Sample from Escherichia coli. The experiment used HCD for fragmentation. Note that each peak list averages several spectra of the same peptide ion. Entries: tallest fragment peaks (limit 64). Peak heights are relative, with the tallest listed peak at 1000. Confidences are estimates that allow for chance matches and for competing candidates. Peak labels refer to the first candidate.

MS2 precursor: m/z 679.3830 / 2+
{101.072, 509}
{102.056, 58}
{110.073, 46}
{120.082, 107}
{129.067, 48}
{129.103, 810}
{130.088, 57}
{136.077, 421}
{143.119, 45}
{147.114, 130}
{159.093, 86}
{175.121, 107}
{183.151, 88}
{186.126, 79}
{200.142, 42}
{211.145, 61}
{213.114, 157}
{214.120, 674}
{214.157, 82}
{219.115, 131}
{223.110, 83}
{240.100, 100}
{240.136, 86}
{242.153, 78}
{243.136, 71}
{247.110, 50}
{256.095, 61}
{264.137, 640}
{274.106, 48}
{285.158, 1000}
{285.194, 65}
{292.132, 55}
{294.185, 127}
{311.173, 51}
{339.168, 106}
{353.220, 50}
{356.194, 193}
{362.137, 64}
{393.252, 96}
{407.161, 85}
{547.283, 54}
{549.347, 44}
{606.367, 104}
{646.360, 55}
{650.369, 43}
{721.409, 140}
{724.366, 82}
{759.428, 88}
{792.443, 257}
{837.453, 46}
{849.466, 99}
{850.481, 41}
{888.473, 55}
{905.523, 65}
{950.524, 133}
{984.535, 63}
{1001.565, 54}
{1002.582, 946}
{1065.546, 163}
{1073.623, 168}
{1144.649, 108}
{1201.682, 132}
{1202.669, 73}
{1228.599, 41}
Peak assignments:
101.07 immonium Q
120.08 immonium F
129.07 internal-GA
129.10 a1
175.12 y1
183.15 internal-PL-CO
186.13 a2
211.15 internal-PL
214.12 b2
214.16 internal-QI-CO
219.12 internal-AF
240.14 internal-AAP
242.15 internal-QI
285.16 b3
353.22 internal-AAPL
356.19 b4
650.37 y5
721.41 y6
792.44 y7
905.52 y8
1002.58 y9
1073.62 y10
1144.65 y11
1201.68 y12
1202.67 y12 13C
Candidate peptides:
1) [+57.0215]-VGAAPLAAFSQIR (confidence 0.99)
Modified residues: carbamidomethylation on the N-terminus; Elemental formula: C61H100N18O17; Intensity explained: 61%; Source protein: DNA ligase (ligA, P15042); Species: Escherichia coli; Stretches of unproven order: F9-I12